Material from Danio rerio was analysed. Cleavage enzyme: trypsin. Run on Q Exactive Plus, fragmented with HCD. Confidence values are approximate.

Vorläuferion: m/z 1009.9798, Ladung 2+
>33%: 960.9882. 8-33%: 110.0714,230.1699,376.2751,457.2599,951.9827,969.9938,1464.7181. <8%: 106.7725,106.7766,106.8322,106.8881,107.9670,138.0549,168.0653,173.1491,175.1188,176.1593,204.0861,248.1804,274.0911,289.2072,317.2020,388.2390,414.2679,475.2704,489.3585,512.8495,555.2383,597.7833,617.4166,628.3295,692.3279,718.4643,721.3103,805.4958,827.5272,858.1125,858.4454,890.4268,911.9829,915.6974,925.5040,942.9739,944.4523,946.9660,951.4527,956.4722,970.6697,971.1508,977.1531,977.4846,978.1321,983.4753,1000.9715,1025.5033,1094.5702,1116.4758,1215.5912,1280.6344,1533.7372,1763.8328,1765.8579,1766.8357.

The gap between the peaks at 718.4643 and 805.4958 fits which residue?
The peaks are 87.0315 apart, matching serine (S) with residue mass 87.0320.

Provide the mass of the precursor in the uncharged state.
The calculation (m/z − 1.00728) × 2 returns 2017.945 Da.

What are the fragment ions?
960.99 precursor-H3PO4++; 457.26 b3-H3PO4; 230.17 tag ion; 1464.72 y11; 376.28 y1; 1000.97 precursor-H2O++; 317.20 b1; 388.24 b2; 489.36 y2; 805.50 y5; 1094.57 y7; 1280.63 y9; 617.42 y3; 718.46 y4; 721.31 b5-H2O; 1533.74 y12-H3PO4; 1116.48 b9-H3PO4; 555.24 b3; 289.21 a1

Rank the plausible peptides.
* [+229.1629]-SAS[+79.9663]PSGEC[+57.0215]ESTQLK[+229.1629]: 99%

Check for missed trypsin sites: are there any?
None were missed.

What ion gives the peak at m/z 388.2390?
Assignment for m/z 388.2390: b2, i.e. the first 2 residues (SA), charge 1+.